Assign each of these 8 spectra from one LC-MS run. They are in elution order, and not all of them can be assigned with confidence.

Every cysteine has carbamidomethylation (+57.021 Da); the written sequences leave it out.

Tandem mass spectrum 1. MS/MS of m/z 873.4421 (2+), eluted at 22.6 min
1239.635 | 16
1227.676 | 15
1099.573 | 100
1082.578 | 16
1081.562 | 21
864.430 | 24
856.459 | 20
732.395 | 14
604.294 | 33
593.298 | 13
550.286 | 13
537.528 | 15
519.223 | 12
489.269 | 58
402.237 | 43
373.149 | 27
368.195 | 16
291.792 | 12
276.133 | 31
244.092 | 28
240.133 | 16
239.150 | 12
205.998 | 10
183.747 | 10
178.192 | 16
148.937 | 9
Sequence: ENFQKPGNVKN[Deamidated]SPGTK
Reliability: 0.90
Next best: none in contention
Precursor mass error: -2.7 ppm | Share of listed intensity explained: 70%
Peak annotations:
y4: 402.237
y5: 489.269
y6: 604.294
y7: 732.395
y11: 1099.573
y11++: 550.286
y12: 1227.676
b2: 244.092
b4: 519.223
y11-H2O: 1081.562
b3-H2O: 373.149
b11-H2O: 1239.635
prec-H2O++: 864.430
PGNV internal: 368.195

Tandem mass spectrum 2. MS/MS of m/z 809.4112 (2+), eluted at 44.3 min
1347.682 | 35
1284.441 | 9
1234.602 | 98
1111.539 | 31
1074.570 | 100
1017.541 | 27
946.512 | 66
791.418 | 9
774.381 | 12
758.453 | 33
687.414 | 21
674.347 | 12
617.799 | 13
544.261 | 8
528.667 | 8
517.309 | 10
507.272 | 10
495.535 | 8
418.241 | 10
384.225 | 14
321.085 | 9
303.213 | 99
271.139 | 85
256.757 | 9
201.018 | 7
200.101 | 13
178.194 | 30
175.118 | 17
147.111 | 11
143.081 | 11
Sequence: AQALCAALTVNQAMR
Reliability: 0.90
Next best: none in contention
Precursor mass error: -3.0 ppm | Share of listed intensity explained: 48%
Peak annotations:
y1: 175.118
y10: 1074.570
y11: 1234.602
y11++: 617.799
y12: 1347.682
y12++: 674.347
b2: 200.101
b3: 271.139
b4: 384.225
AA internal: 143.081

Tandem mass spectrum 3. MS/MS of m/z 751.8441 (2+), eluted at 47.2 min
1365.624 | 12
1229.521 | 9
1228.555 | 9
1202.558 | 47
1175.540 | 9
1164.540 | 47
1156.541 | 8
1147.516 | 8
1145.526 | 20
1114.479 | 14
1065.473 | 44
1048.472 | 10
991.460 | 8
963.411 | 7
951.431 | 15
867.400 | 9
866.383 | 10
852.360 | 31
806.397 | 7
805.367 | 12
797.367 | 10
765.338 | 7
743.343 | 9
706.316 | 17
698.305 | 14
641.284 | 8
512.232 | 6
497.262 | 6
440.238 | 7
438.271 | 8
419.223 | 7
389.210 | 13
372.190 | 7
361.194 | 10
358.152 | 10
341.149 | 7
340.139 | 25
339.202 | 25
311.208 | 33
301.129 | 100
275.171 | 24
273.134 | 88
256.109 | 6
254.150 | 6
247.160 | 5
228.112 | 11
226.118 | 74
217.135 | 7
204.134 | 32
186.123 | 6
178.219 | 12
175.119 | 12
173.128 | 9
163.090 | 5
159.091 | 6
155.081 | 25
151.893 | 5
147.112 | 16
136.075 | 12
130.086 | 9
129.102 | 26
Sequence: HYGPGWVS[Formyl]MANAGK
Reliability: 0.85
Next best: another sequence or form 0.15
Precursor mass error: -2.4 ppm | Share of listed intensity explained: 54%
Peak annotations:
y1: 147.112
y2: 204.134
y3: 275.171
y4: 389.210
y7: 706.316
y9: 991.460
y10: 1048.472
y11: 1145.526
y12: 1202.558
y13: 1365.624
b2: 301.129
b3: 358.152
b5: 512.232
b6: 698.305
b7: 797.367
b10: 1114.479
y1-H2O: 129.102
y1-NH3: 130.086
y2-H2O: 186.123
y4-NH3: 372.190
b3-H2O: 340.139
b12-H2O++: 641.284
a2: 273.134
prec-NH3++: 743.343
GP internal: 155.081
imm Y: 136.075
imm W: 159.091

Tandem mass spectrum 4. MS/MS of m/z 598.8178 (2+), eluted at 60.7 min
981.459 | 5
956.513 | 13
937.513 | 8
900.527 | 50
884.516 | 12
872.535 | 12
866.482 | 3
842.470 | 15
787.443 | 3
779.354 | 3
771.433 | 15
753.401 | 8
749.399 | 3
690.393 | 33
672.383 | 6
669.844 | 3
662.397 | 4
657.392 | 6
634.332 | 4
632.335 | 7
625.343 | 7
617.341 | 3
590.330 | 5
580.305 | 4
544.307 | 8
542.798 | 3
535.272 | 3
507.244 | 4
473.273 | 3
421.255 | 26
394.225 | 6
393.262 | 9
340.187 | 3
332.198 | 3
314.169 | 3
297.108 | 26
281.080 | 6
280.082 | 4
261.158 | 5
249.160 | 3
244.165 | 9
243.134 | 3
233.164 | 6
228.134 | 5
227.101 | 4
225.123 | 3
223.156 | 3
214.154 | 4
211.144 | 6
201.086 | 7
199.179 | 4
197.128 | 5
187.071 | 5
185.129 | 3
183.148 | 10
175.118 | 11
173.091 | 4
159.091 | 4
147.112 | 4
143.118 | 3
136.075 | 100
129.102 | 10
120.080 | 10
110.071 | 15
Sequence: AVLHPTAPLYD
Reliability: 0.40
Next best: another sequence or form 0.60
Peak annotations:
y2: 297.108
y4: 507.244
b4: 421.255
b7: 690.393
b8: 787.443
b8++: 394.225
b9: 900.527
b7-H2O: 672.383
a2: 143.118
a4: 393.262
a7: 662.397
a9: 872.535
TA internal: 173.091
PL-CO internal: 183.148
PL internal: 211.144
imm H: 110.071
imm Y: 136.075

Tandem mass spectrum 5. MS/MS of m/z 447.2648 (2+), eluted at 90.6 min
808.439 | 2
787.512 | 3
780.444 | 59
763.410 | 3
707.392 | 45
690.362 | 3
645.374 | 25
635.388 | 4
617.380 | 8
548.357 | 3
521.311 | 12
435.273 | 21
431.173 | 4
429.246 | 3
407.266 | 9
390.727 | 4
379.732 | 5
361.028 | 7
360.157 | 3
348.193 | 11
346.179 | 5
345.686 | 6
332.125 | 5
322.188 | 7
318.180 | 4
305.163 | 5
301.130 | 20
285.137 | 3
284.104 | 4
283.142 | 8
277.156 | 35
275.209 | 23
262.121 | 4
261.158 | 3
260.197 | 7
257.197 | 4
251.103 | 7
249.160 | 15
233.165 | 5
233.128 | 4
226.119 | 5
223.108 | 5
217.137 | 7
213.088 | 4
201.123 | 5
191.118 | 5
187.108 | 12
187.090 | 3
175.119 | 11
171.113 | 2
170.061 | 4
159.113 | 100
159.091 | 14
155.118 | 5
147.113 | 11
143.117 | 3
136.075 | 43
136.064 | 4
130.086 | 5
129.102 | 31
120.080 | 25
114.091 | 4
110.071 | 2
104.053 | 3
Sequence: LYS[Dehydrated]LLFR
Reliability: 0.90
Next best: none in contention
Precursor mass error: -2.3 ppm | Share of listed intensity explained: 35%
Peak annotations:
y1: 175.119
y2: 322.188
y3: 435.273
y4: 548.357
y5: 617.380
y6: 780.444
y6++: 390.727
b2: 277.156
b3: 346.179
y2-NH3: 305.163
y6-NH3: 763.410
a2: 249.160
a3: 318.180
imm F: 120.080
imm Y: 136.075

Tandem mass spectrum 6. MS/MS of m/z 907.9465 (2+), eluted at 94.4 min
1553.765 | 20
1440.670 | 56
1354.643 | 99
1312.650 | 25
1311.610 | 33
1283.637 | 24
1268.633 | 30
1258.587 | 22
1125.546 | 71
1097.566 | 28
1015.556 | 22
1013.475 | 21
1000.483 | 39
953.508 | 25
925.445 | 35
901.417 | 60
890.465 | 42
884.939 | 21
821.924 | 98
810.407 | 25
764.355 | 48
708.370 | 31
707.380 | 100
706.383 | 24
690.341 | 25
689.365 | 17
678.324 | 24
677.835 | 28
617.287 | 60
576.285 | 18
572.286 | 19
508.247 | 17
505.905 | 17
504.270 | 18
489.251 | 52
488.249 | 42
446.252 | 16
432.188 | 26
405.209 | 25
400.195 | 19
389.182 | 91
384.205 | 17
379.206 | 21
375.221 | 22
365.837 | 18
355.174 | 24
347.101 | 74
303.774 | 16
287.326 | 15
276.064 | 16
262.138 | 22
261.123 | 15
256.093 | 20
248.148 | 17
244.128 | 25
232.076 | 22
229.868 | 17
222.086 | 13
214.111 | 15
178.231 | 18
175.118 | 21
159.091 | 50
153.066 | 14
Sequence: GDARPAEIDSLWEIS[Formyl]K
Reliability: 0.90
Next best: none in contention
Precursor mass error: -3.4 ppm | Share of listed intensity explained: 31%
Peak annotations:
y2: 262.138
y3: 375.221
y4: 504.270
y5: 690.341
y7: 890.465
y12++: 708.370
y14++: 821.924
b4: 400.195
b8: 810.407
b9: 925.445
b11: 1125.546
b12: 1311.610
b13: 1440.670
b14: 1553.765
y2-H2O: 244.128
a12: 1283.637
imm W: 159.091

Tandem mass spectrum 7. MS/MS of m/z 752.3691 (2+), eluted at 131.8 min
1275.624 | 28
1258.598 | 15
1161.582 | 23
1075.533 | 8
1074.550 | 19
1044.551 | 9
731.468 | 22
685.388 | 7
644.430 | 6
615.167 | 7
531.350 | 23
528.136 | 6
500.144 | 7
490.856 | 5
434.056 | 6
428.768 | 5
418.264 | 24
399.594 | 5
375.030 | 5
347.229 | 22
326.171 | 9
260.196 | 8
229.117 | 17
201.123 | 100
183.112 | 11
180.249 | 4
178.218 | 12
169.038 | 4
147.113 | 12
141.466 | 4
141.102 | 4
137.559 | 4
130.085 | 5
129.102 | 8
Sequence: DLNSD[Dehydrated]MDSILASLK
Reliability: 0.45
Next best: DLNSDMD[Dehydrated]SILASLK 0.45; another sequence or form 0.10
Peak annotations (first sequence):
y1: 147.113
y2: 260.196
y3: 347.229
y4: 418.264
y5: 531.350
y6: 644.430
y7: 731.468
y10: 1074.550
y11: 1161.582
y12: 1275.624
b2: 229.117
y1-H2O: 129.102
y1-NH3: 130.085
y12-NH3: 1258.598
a2: 201.123

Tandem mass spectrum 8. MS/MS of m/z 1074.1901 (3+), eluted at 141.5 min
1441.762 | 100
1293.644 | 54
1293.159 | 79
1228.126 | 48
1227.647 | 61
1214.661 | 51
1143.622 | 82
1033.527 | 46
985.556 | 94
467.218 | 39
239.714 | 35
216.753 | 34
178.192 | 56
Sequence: YGPMWMSYLGPQMHVNLASAPLLEQVMR at M+1
Reliability: 0.60
Next best: another sequence or form 0.40
Peak annotations:
y8: 985.556
y10: 1143.622
y11: 1214.661
y22++: 1227.647
y23++: 1293.159

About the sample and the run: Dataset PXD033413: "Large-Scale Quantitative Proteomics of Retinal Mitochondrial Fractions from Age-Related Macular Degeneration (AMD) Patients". Organism(s): Homo sapiens. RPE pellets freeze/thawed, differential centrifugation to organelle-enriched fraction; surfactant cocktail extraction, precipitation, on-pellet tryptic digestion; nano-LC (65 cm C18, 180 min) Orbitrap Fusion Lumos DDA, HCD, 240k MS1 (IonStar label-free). Recorded for this sample: material: retinal pigment epithelium, organelle-enriched fraction; clinical group: early AMD (Minnesota Grading System stage 2). For digestion, trypsin was used. Instrument for these spectra: Orbitrap Fusion Lumos.